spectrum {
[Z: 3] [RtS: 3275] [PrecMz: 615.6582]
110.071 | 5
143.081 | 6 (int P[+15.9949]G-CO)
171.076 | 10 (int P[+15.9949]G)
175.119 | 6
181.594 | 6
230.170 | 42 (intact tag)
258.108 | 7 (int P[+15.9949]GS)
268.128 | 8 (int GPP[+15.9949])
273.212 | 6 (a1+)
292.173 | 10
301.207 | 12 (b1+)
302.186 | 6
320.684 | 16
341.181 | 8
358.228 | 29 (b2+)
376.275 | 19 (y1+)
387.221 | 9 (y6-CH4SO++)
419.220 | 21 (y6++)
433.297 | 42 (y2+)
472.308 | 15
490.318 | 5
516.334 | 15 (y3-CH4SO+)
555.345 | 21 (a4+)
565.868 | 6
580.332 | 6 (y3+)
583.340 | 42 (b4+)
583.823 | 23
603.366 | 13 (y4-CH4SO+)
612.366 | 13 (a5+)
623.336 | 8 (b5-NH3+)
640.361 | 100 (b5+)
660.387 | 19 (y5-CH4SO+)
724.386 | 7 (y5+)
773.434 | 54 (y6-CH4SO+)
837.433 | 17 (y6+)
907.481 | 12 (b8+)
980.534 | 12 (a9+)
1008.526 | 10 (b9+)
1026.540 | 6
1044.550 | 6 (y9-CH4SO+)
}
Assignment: [+229.1629]-AGPQGPP[+15.9949]GTP[+15.9949]GSM[+15.9949]GK[+229.1629], 70%

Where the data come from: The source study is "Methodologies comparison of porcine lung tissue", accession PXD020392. The sample analysed here came from Sus scrofa domesticus. The sample: material: lung tissue; tmt mix: control and hydrogen sulfide inhalation lung samples; fraction: fraction 4. Protease used: trypsin. These are HCD spectra acquired on Orbitrap Fusion Lumos.